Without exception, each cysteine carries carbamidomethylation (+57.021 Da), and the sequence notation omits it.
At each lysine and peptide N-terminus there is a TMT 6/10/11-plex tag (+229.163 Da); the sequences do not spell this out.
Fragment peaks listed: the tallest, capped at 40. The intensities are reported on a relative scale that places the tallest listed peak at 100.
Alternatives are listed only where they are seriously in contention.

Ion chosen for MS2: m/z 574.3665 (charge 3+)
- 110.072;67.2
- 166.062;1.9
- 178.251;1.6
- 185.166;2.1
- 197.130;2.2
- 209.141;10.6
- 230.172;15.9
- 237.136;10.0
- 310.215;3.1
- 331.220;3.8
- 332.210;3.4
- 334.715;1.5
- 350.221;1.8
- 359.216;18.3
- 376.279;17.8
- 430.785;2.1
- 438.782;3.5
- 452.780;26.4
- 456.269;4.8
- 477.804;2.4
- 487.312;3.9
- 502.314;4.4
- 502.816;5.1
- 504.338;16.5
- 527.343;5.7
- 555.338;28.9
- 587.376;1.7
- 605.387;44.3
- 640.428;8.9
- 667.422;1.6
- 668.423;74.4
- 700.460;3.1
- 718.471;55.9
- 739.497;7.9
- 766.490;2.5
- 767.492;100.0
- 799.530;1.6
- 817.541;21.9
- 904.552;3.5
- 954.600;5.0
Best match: EPVLVHVLTQK (0.99)
Precursor error: +7.2 ppm
Cleavages seen: 10 of 10
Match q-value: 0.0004
Protein: 1-deoxy-D-xylulose-5-phosphate synthase (dxs, B8FQ45)
Organism: Desulfitobacterium hafniense
Measured neutral mass: 1720.078 Da
Assigned peaks: 110.072 = imm(H) | 197.130 = internal PV | 209.141 = internal VH-CO | 230.172 = intact tag | 237.136 = internal VH | 310.215 = internal PVL | 331.220 = a1 | 350.221 = internal LVH | 359.216 = b1 | 376.279 = y1 | 452.780 = b6++ | 456.269 = b2 | 477.804 = y6++ | 487.312 = y2-NH3 | 502.314 = b7++ | 502.816 = b7++ iso1 | 504.338 = y2 | 527.343 = y7++ | 555.338 = b3 | 587.376 = y3-H2O | 605.387 = y3 | 640.428 = a4 | 668.423 = b4 | 700.460 = y4-H2O | 718.471 = y4 | 739.497 = a5 | 767.492 = b5 | 799.530 = y5-H2O | 817.541 = y5 | 904.552 = b6 | 954.600 = y6

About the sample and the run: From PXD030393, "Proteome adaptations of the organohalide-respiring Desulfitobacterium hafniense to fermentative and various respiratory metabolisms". Species: Desulfitobacterium hafniense DCB-2. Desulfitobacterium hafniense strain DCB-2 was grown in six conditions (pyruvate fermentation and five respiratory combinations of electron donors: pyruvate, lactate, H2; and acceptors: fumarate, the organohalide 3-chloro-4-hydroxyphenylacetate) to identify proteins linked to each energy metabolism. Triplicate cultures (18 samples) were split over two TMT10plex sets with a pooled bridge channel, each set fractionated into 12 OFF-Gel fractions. Protease used: trypsin. For these measurements the instrument was Orbitrap Fusion Lumos and fragmentation was done by HCD.